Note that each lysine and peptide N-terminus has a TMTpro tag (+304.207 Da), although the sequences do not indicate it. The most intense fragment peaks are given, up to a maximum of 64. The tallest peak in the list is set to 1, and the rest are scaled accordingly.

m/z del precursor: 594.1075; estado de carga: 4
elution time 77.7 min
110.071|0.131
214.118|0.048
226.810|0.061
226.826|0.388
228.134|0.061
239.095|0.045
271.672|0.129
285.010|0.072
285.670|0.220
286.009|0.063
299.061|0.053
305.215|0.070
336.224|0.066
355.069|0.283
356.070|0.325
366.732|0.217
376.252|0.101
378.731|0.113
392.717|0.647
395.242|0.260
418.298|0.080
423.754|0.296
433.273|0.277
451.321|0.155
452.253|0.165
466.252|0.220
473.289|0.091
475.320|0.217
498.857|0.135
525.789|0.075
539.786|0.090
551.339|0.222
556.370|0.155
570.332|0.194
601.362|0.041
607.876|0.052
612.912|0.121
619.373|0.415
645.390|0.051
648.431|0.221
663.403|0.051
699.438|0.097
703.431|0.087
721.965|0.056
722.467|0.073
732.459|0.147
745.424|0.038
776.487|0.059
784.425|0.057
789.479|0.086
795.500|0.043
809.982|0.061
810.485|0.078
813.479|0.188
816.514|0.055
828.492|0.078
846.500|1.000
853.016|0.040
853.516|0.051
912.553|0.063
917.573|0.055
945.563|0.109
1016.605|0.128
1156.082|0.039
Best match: QHVDFFALDLKK
Posterior probability: 0.99
PTMs: only the fixed ones; Molecular formula: C93[13C]21H180N20[15N]6O27; Calculated mass: 2372.4038 Da; Precursor mass error: -1.2 ppm; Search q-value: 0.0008; Protein match: Large ribosomal subunit protein bL25 (rplY, Q6MJR4); Precursor neutral mass: 2372.401 Da; Termini: one end was not made by the enzyme; Order not fixed by the main ion series: L10-K11
Ions assigned:
110.071|0.131 imm. H
214.118|0.048 unknown
226.810|0.061 unknown
226.826|0.388 unknown
228.134|0.061 unknown
239.095|0.045 unknown
271.672|0.129 unknown
285.010|0.072 unknown
285.670|0.220 b2^2+
286.009|0.063 unknown
299.061|0.053 unknown
305.215|0.070 intact tag
336.224|0.066 unknown
355.069|0.283 unknown
356.070|0.325 unknown
366.732|0.217 unknown
376.252|0.101 unknown
378.731|0.113 unknown
392.717|0.647 b4^2+
395.242|0.260 unknown
418.298|0.080 unknown
423.754|0.296 unknown
433.273|0.277 b1
451.321|0.155 y1
452.253|0.165 unknown
466.252|0.220 b5^2+
473.289|0.091 unknown
475.320|0.217 unknown
498.857|0.135 y3^2+
525.789|0.075 unknown
539.786|0.090 b6^2+
551.339|0.222 unknown
556.370|0.155 y4^2+
570.332|0.194 b2
601.362|0.041 unknown
607.876|0.052 unknown
612.912|0.121 y5^2+
619.373|0.415 unknown
645.390|0.051 unknown
648.431|0.221 y6^2+
663.403|0.051 unknown
699.438|0.097 unknown
703.431|0.087 unknown
721.965|0.056 y7^2+
722.467|0.073 y7^2+ isotope
732.459|0.147 unknown
745.424|0.038 unknown
776.487|0.059 unknown
784.425|0.057 b4
789.479|0.086 unknown
795.500|0.043 y8^2+
809.982|0.061 unknown
810.485|0.078 unknown
813.479|0.188 unknown
816.514|0.055 unknown
828.492|0.078 unknown
846.500|1.000 unknown
853.016|0.040 y9^2+
853.516|0.051 y9^2+ isotope
912.553|0.063 unknown
917.573|0.055 unknown
945.563|0.109 unknown
1016.605|0.128 unknown
1156.082|0.039 unknown

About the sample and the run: The enzyme used for digestion was trypsin. Instrument of acquisition: Orbitrap Fusion Lumos.